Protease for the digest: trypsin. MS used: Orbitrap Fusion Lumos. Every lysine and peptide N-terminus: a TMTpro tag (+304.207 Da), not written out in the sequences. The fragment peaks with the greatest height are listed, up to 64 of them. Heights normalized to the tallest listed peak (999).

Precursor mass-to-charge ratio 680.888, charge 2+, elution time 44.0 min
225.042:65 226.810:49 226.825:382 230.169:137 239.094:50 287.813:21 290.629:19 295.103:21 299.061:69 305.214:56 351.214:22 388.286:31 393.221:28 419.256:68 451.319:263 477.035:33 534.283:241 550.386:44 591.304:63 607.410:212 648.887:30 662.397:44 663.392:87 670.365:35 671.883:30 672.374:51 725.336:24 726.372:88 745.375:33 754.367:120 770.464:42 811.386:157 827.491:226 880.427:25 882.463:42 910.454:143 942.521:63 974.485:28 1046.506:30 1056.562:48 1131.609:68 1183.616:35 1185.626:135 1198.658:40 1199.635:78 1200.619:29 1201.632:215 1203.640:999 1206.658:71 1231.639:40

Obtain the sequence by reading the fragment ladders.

The precursor is at m/z 680.888, its charge is 2+, and its neutral mass is 1359.761 Da.

y series, read from the C-terminus, beginning at water plus a proton (19.018):
y1 451.319: +432.301 = K(+304.21)
y2 550.386: +99.067 = V
y3 607.410: +57.024 = G
y4 770.464: +163.054 = Y
y5 827.491: +57.027 = G
y6 942.521: +115.030 = D
The gap from the last y ion to the whole peptide (MH+) is 418.25, which corresponds to N with the terminal +304.21

b ions read from the N-terminal end; the starting point is a proton (1.007):
b1 419.256: +418.249 = N with the terminal +304.21
b2 534.283: +115.027 = D
b3 591.304: +57.021 = G
b4 754.367: +163.063 = Y
b5 811.386: +57.019 = G
b6 910.454: +99.068 = V
End of the b ladder to MH+ - H2O: 432.30 = K(+304.21)

The assignment is NDGYGVK, and calculation gives its mass as 1359.764 Da.

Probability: 99%
Ions assigned: 305.214 is whole tag | 419.256 is b1 | 451.319 is y1 | 534.283 is b2 | 550.386 is y2 | 591.304 is b3 | 607.410 is y3 | 671.883 is prec-H2O^2 | 672.374 is prec-NH3^2 | 726.372 is a4 | 754.367 is b4 | 770.464 is y4 | 811.386 is b5 | 827.491 is y5 | 882.463 is a6 | 910.454 is b6 | 942.521 is y6